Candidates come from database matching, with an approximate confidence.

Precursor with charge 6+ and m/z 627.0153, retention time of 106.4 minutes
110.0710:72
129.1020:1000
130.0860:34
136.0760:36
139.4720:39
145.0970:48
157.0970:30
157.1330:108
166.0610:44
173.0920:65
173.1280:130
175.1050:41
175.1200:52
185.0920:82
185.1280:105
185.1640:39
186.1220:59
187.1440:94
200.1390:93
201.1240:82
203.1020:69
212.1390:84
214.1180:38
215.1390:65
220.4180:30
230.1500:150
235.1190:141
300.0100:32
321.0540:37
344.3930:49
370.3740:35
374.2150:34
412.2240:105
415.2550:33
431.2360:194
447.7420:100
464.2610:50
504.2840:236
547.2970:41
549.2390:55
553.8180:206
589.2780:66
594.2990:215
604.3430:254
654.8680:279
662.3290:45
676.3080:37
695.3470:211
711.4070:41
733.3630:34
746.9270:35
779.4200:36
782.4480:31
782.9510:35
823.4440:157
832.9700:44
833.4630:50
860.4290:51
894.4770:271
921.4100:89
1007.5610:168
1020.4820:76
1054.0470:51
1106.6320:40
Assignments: 175.1200 [y1 +R] | 374.2150 [y4 +GAA] | 431.2360 [y5 +G] | 594.2990 [y6 +Y] | 695.3470 [y7 +T] | 823.4440 [y8 +K] | 412.2240 [y8++] | 894.4770 [y9 +A] | 447.7420 [y9++] | 1007.5610 [y10 +L] | 504.2840 [y10++] | 1106.6320 [y11 +V] | 553.8180 [y11++] | 604.3430 [y12++ +T] | 654.8680 [y13++ +T] | 711.4070 [y14++ +I] | 746.9270 [y15++ +A] | 782.4480 [y16++ +A] | 832.9700 [y17++ +T] | 230.1500 [b2 +TK] | 464.2610 [b4 +PH] | 833.4630 [b8] | 779.4200 [b23+++] | 212.1390 [b2-H2O] | 129.1020 [internal-VG-CO] | 145.0970 [internal-TA-CO] | 157.0970 [internal-VG] | 157.1330 [internal-AI-CO] | 173.0920 [internal-TA] | 173.1280 [internal-TV-CO] | 185.0920 [internal-TT-H2O] | 185.1280 [internal-AI] | 186.1220 [internal-GK] | 187.1440 [internal-TI-CO] | 200.1390 [internal-AK] | 201.1240 [internal-TV] | 203.1020 [internal-TT] | 214.1180 [internal-VN] | 215.1390 [internal-TI] | 235.1190 [internal-PH] | 415.2550 [internal-ITTV] | 547.2970 [internal-PHVNV] | 110.0710 [imm H] | 136.0760 [imm Y] | 782.9510 [y16++ M+1]
Best candidate: TKPHVNVGTIGHVDHGKTTLTAAITTVLAKTYGGAAR
Assignment confidence: near certain
Alternatives: n/a
PTMs: none | Bonds covered: 18 of 36 | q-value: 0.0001 | Precursor neutral mass: 3756.048 Da | Order taken from the database: T1-K2, P3-H4, V5-G8, T9-L20, G34-A36

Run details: The digest was prepared with trypsin. The mass spectrometer was Q Exactive.